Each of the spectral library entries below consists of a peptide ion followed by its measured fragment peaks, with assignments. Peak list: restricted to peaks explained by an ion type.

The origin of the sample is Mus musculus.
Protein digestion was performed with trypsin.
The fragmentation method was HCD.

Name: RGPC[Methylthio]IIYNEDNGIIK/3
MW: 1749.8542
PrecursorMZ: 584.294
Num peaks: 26
127.087 32 internal GP-CO
129.102 119 y1-H2O
130.087 90 y1-NH3
136.076 999 imm. Y
147.113 191 y1
155.082 53 internal GP
227.175 22 internal II
260.197 130 y2
278.114 75 internal YN
430.305 28 y4
460.180 268 b4
544.346 95 y5
545.269 319 a5
573.264 940 b5
658.353 359 a6
659.368 240 y6
686.349 776 b6
770.410 25 y7-H2O
788.415 178 y7
821.415 74 a7
849.411 110 b7
885.433 94 y8-NH3
902.461 348 y8
963.456 25 b8
1048.496 125 y9-NH3
1065.522 295 y9
Match confidence: 0.99

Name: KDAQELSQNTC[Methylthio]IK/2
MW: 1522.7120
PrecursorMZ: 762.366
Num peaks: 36
147.113 869 y1
159.077 245 internal DA-CO
187.071 190 internal DA
226.119 402 b2-H2O
244.129 474 b2
260.197 528 y2
315.167 314 b3
409.194 466 y3
426.197 264 b4-NH3
510.241 514 y4
549.267 279 b10-H2O++
549.761 185 b10-NH3++
558.269 362 b10++
572.265 324 b5
624.284 442 y5
657.356 161 a6
668.325 167 b6-NH3
685.351 594 b6
752.343 261 y6
753.356 374 parent-H2O++
753.854 762 parent-NH3++
772.385 155 b7
839.375 999 y7
900.444 355 b8
952.459 878 y8
1014.482 176 b9
1015.481 203 b9 isotope
1081.501 993 y9
1115.530 193 b10
1192.530 204 y10-NH3
1209.559 268 y10
1264.536 430 b11
1280.598 705 y11
1377.609 184 b12
1395.625 701 y12
1396.623 825 y12 isotope
Match confidence: 0.99

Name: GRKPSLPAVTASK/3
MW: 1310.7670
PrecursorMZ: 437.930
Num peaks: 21
70.066 663 imm. P
72.081 339 imm. V
84.081 372 imm. K-NH3
86.097 999 imm. L/I
129.102 859 y1-H2O
130.086 264 y1-NH3
147.113 420 y1
234.145 156 y2
305.183 81 y3
311.195 140 b6-H2O++
320.200 103 b6++
337.198 525 y7++
342.225 78 b3
406.230 196 y4
432.257 77 parent-NH3+++
505.298 167 y5
508.301 131 b5-H2O
576.336 148 y6
611.399 200 a6
639.395 141 b6
673.389 317 y7
Match confidence: 0.99

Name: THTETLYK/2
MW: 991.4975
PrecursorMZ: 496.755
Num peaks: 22
147.113 418 y1
211.119 143 a2
221.103 75 b2-H2O
239.114 962 b2
310.176 367 y2
332.146 52 internal TET
340.161 70 b3
437.227 386 y7-H2O++
445.230 62 internal TETL
446.232 628 y7++
469.205 36 b4
487.751 739 parent-H2O++
524.308 119 y4
552.241 97 b5-H2O
570.251 109 b5
653.354 123 y5
665.324 183 b6-H2O
683.334 153 b6
736.387 77 y6-H2O
754.398 999 y6
828.385 104 b7-H2O
846.399 71 b7
Match confidence: 0.99

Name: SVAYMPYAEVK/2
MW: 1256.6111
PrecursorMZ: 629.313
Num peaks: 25
147.113 55 y1
159.113 971 a2
187.108 588 b2
201.123 66 internal EV-CO
207.113 142 internal AY-CO
229.118 109 internal EV
235.108 174 internal AY
246.181 54 y2
258.145 392 b3
261.123 40 internal PY
300.156 140 internal AEV
332.161 57 internal PYA
353.692 53 y6++
357.214 40 y3-H2O
375.225 47 y3
393.214 76 a4
419.213 40 y7++
421.209 92 b4
446.261 82 y4
461.204 184 internal PYAE
560.274 110 internal PYAEV
706.377 999 y6
837.418 441 y7
1000.481 351 y8
1071.518 700 y9
Match confidence: 0.99